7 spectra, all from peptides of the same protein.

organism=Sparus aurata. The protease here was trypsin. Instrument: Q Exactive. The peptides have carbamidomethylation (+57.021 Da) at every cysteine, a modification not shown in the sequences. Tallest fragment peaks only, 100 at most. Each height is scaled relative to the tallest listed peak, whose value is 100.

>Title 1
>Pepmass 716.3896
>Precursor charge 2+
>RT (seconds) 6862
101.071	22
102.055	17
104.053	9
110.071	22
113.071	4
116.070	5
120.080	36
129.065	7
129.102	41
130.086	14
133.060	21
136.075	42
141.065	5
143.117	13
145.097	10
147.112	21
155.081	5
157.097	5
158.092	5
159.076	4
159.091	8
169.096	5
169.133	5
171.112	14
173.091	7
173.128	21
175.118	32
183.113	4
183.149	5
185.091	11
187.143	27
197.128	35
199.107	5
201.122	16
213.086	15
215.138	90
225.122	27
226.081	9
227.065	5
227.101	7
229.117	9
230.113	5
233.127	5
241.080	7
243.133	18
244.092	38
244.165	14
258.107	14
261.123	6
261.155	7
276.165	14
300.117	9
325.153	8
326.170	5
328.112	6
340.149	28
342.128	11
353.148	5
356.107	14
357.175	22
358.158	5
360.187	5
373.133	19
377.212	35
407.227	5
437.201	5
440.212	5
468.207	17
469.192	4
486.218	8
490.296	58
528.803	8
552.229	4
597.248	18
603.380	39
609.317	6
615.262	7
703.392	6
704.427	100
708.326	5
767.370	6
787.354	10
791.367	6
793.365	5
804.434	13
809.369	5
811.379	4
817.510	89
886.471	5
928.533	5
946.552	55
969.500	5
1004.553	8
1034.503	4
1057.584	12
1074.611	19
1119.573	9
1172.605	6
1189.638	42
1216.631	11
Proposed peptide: ELDQELTILTTR
Confidence: 99%
Peak labels: 175.118 y1 +R, 276.165 y2 +T, 377.212 y3 +T, 490.296 y4 +L, 603.380 y5 +I, 704.427 y6 +T, 817.510 y7 +L, 946.552 y8 +E, 1074.611 y9 +Q, 1189.638 y10 +D, 243.133 b2 +EL, 358.158 b3 +D, 486.218 b4 +Q, 615.262 b5 +E, 158.092 y1-NH3, 360.187 y3-NH3, 928.533 y8-H2O, 1057.584 y9-NH3, 528.803 y9-H2O++, 1172.605 y10-NH3, 225.122 b2-H2O, 340.149 b3-H2O, 468.207 b4-H2O, 469.192 b4-NH3, 597.248 b5-H2O, 811.379 b7-H2O, 102.055 a1, 215.138 a2, 201.122 LD-CO internal, 229.117 LD internal, 230.113 QE-CO internal, 244.092 DQ internal, 258.107 QE internal, 357.175 LDQ internal, 373.133 DQE internal, 101.071 imm. Q

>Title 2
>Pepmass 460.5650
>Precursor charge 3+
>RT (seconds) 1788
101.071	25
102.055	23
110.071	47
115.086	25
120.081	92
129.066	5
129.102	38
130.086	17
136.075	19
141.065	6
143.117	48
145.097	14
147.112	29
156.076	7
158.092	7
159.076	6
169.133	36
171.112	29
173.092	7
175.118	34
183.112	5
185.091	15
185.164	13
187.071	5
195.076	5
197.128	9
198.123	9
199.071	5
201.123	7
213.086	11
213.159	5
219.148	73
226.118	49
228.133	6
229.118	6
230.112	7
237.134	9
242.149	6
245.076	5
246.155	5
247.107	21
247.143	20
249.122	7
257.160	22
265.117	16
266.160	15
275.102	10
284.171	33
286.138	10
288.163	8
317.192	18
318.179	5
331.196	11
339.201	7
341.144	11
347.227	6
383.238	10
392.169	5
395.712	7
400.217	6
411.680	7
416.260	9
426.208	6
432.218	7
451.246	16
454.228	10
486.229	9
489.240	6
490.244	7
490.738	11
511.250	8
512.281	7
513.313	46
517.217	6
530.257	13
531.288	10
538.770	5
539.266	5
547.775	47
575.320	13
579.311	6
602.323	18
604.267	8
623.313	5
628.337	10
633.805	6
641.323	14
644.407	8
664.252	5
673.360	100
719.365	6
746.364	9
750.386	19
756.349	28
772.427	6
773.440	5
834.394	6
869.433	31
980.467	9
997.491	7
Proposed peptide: VADPQLDEEVHK
Confidence: 99%
Peak labels: 147.112 y1 +K, 284.171 y2 +H, 383.238 y3 +V, 512.281 y4 +E, 641.323 y5 +E, 756.349 y6 +D, 869.433 y7 +L, 997.491 y8 +Q, 547.775 y9++ +P, 171.112 b2 +VA, 286.138 b3 +D, 511.250 b5 +PQ, 129.102 y1-H2O, 130.086 y1-NH3, 266.160 y2-H2O, 623.313 y5-H2O, 980.467 y8-NH3, 490.244 y8-H2O++, 490.738 y8-NH3++, 538.770 y9-H2O++, 539.266 y9-NH3++, 143.117 a2, 339.201 PQL internal, 341.144 DPQ internal, 454.228 DPQL internal, 101.071 imm. Q, 102.055 imm. E, 110.071 imm. H

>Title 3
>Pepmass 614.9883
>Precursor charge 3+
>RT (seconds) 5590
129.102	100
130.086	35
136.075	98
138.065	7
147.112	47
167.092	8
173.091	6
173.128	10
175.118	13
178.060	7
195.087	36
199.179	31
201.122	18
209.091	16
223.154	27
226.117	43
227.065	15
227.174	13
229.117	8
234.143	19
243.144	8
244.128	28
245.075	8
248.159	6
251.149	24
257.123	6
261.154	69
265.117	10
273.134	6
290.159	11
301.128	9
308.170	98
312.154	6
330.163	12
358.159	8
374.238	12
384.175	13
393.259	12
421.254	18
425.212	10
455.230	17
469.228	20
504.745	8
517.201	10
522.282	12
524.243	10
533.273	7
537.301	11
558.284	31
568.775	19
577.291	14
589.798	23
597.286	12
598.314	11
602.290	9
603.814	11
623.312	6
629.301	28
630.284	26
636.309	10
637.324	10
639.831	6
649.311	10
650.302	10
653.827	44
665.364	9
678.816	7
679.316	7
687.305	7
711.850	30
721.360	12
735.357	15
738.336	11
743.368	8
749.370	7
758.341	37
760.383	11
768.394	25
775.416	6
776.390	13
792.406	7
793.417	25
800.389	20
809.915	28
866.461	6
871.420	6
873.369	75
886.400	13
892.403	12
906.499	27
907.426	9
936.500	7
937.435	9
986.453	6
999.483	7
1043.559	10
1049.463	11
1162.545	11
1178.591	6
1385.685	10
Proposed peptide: LGHISEYHLQQYINK
Confidence: 99%
Peak labels: 147.112 y1 +K, 261.154 y2 +N, 374.238 y3 +I, 537.301 y4 +Y, 665.364 y5 +Q, 793.417 y6 +Q, 906.499 y7 +L, 1043.559 y8 +H, 522.282 y8++, 603.814 y9++ +Y, 711.850 y11++ +SE, 768.394 y12++ +I, 558.284 y13+++ +H, 577.291 y14+++ +G, 308.170 b3 +LGH, 421.254 b4 +I, 637.324 b6 +SE, 800.389 b7 +Y, 469.228 b8++ +H, 1178.591 b10 +LQ, 589.798 b10++, 653.827 b11++ +Q, 735.357 b12++ +Y, 129.102 y1-H2O, 130.086 y1-NH3, 243.144 y2-H2O, 244.128 y2-NH3, 776.390 y6-NH3, 290.159 b3-H2O, 393.259 a4, 167.092 GH-CO internal, 173.128 IS-CO internal, 195.087 GH internal, 201.122 IS internal, 223.154 HI-CO internal, 251.149 HI internal, 257.123 QQ internal, 273.134 YH-CO internal, 301.128 YH internal, 312.154 ISE-H2O internal, 330.163 ISE internal, 517.201 SEYH internal, 533.273 LQQY internal, 136.075 imm. Y

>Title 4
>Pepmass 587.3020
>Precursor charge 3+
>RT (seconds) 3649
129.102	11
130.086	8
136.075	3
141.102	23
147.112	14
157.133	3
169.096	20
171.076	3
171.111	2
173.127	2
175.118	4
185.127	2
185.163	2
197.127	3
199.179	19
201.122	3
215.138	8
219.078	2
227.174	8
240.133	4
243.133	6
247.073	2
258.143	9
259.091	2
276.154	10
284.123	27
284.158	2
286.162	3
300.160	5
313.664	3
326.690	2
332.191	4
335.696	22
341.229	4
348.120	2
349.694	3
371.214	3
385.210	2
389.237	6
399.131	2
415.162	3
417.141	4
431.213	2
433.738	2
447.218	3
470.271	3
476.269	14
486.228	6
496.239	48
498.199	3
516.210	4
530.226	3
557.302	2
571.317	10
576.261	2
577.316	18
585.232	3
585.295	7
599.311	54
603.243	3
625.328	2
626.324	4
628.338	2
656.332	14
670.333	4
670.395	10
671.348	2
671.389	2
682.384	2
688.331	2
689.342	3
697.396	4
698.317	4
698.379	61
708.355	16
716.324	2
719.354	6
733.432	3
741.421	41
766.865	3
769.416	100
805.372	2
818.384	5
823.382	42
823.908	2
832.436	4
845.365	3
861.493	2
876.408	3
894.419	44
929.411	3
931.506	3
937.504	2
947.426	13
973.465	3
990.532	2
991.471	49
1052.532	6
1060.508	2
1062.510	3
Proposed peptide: LAREEVAPADMTSLEK
Confidence: 99%
Peak labels: 147.112 y1 +K, 276.154 y2 +E, 389.237 y3 +L, 476.269 y4 +S, 577.316 y5 +T, 708.355 y6 +M, 823.382 y7 +D, 894.419 y8 +A, 991.471 y9 +P, 496.239 y9++, 1062.510 y10 +A, 823.908 y15++, 185.127 b2 +LA, 341.229 b3 +R, 470.271 b4 +E, 599.311 b5 +E, 300.160 b5++, 698.379 b6 +V, 349.694 b6++, 769.416 b7 +A, 385.210 b7++, 433.738 b8++ +P, 937.504 b9 +A, 1052.532 b10 +D, 129.102 y1-H2O, 130.086 y1-NH3, 258.143 y2-H2O, 805.372 y7-H2O, 876.408 y8-H2O, 973.465 y9-H2O, 157.133 a2, 571.317 a5, 741.421 a7, 141.102 AP-CO internal, 169.096 AP internal, 171.111 VA internal, 173.127 SL-CO internal, 201.122 SL internal, 215.138 LE-CO internal, 219.078 DM-CO internal, 240.133 APA internal, 243.133 LE internal, 247.073 DM internal, 259.091 EE internal, 284.123 PAD internal, 348.120 DMT internal, 415.162 PADM internal, 431.213 TSLE internal, 486.228 AREE internal, 516.210 PADMT internal, 603.243 PADMTS internal

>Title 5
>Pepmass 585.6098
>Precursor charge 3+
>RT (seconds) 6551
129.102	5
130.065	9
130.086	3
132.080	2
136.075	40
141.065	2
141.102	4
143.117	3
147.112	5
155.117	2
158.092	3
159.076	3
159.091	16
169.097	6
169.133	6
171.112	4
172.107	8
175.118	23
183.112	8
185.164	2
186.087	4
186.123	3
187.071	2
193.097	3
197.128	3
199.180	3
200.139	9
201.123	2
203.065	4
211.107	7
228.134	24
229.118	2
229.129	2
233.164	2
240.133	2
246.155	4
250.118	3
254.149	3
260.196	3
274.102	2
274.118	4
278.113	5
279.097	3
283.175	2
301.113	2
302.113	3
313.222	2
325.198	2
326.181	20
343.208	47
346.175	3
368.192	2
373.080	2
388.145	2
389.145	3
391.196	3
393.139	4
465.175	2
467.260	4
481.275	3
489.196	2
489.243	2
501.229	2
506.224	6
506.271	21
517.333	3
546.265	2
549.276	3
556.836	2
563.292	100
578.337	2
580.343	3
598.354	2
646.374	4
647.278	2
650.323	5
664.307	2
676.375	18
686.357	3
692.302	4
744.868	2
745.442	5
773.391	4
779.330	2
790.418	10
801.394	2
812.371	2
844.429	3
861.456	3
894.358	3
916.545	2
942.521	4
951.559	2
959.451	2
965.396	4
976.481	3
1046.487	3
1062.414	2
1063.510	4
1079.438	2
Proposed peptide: LNYDWSDANLGYPAR
Confidence: 99%
Peak labels: 175.118 y1 +R, 246.155 y2 +A, 343.208 y3 +P, 172.107 y3++, 506.271 y4 +Y, 563.292 y5 +G, 676.375 y6 +L, 790.418 y7 +N, 861.456 y8 +A, 976.481 y9 +D, 1063.510 y10 +S, 228.134 b2 +LN, 391.196 b3 +Y, 506.224 b4 +D, 692.302 b5 +W, 779.330 b6 +S, 894.358 b7 +D, 965.396 b8 +A, 1079.438 b9 +N, 158.092 y1-NH3, 229.129 y2-NH3, 325.198 y3-H2O, 326.181 y3-NH3, 489.243 y4-NH3, 546.265 y5-NH3, 773.391 y7-NH3, 844.429 y8-NH3, 959.451 y9-NH3, 1046.487 y10-NH3, 211.107 b2-NH3, 489.196 b4-NH3, 1062.414 b9-NH3, 200.139 a2, 664.307 a5, 141.102 PA-CO internal, 143.117 LG-CO internal, 159.076 DA-CO internal, 169.097 PA internal, 171.112 LG internal, 186.087 AN internal, 187.071 DA internal, 203.065 SD internal, 250.118 NY-CO internal, 274.102 SDA internal, 274.118 WS internal, 278.113 NY internal, 279.097 YD internal, 301.113 DAN internal, 302.113 DW internal, 388.145 SDAN internal, 389.145 DWS internal, 393.139 NYD internal, 465.175 YDW internal, 136.075 imm. Y, 159.091 imm. W

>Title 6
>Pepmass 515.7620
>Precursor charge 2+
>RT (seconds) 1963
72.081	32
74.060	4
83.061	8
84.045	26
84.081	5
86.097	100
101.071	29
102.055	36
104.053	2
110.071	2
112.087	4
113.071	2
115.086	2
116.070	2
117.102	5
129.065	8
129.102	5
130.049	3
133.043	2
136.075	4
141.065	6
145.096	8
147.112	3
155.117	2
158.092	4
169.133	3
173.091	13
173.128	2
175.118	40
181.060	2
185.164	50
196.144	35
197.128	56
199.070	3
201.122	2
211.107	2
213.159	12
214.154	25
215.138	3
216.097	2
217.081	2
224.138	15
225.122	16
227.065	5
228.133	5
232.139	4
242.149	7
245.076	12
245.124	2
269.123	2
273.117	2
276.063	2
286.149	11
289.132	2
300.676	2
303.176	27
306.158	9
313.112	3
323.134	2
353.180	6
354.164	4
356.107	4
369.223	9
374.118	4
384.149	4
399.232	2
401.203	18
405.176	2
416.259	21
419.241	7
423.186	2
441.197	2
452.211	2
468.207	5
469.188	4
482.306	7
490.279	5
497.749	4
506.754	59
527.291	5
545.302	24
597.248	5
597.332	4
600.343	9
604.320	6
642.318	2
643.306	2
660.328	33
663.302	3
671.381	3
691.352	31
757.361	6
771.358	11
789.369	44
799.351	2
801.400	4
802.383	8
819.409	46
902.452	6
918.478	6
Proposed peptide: QLEDEIQR
Confidence: 99%
Peak labels: 175.118 y1 +R, 303.176 y2 +Q, 416.259 y3 +I, 545.302 y4 +E, 660.328 y5 +D, 789.369 y6 +E, 902.452 y7 +L, 242.149 b2 +QL, 158.092 y1-NH3, 286.149 y2-NH3, 399.232 y3-NH3, 527.291 y4-H2O, 642.318 y5-H2O, 643.306 y5-NH3, 771.358 y6-H2O, 224.138 b2-H2O, 225.122 b2-NH3, 353.180 b3-H2O, 354.164 b3-NH3, 468.207 b4-H2O, 469.188 b4-NH3, 597.248 b5-H2O, 101.071 a1, 214.154 a2, 506.754 p-H2O++, 217.081 ED-CO internal, 227.065 ED-H2O internal, 245.076 ED internal, 356.107 EDE-H2O internal, 374.118 EDE internal, 84.045 imm. E-H2O, 86.097 imm. L/I, 102.055 imm. E, 112.087 imm. R-NH3
Probably mixed in: IVQSNAIMR, charge 2, m/z 516.29; its peaks: 213.159 b2, 306.158 y2, 419.241 y3, 490.279 y4, 604.320 y5, 691.352 y6, 819.409 y7, 918.478 y8

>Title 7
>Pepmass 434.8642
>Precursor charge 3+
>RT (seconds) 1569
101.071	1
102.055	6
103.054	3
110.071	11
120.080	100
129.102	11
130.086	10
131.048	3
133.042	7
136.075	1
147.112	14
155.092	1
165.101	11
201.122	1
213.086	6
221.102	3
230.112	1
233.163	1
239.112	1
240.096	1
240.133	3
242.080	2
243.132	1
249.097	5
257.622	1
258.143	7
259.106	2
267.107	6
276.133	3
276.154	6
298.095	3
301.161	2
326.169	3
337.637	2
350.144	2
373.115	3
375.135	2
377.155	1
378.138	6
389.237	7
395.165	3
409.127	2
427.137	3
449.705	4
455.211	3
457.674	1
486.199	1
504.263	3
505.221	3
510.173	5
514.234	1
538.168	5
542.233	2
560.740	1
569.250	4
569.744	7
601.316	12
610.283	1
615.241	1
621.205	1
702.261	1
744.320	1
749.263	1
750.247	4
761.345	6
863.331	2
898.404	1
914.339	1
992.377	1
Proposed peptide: FQEHCPDIEK
Confidence: 99%
Peak labels: 147.112 y1 +K, 276.154 y2 +E, 389.237 y3 +I, 504.263 y4 +D, 601.316 y5 +P, 301.161 y5++, 761.345 y6 +C, 898.404 y7 +H, 449.705 y7++, 276.133 b2 +FQ, 542.233 b4 +EH, 702.261 b5 +C, 914.339 b7 +PD, 457.674 b7++, 129.102 y1-H2O, 130.086 y1-NH3, 258.143 y2-H2O, 744.320 y6-NH3, 505.221 y8-H2O++, 569.250 y9-H2O++, 569.744 y9-NH3++, 259.106 b2-NH3, 213.086 PD internal, 239.112 EH-CO internal, 243.132 IE internal, 249.097 EH-H2O internal, 267.107 EH internal, 298.095 HC internal, 326.169 PDI internal, 373.115 CPD internal, 377.155 QEH-H2O internal, 395.165 QEH internal, 409.127 EHC-H2O internal, 427.137 EHC internal, 455.211 PDIE internal, 486.199 CPDI internal, 510.173 HCPD internal, 101.071 imm. Q, 102.055 imm. E, 110.071 imm. H, 120.080 imm. F, 133.042 imm. C(cam)

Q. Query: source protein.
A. Periplakin (PPL, A0A671V0I1).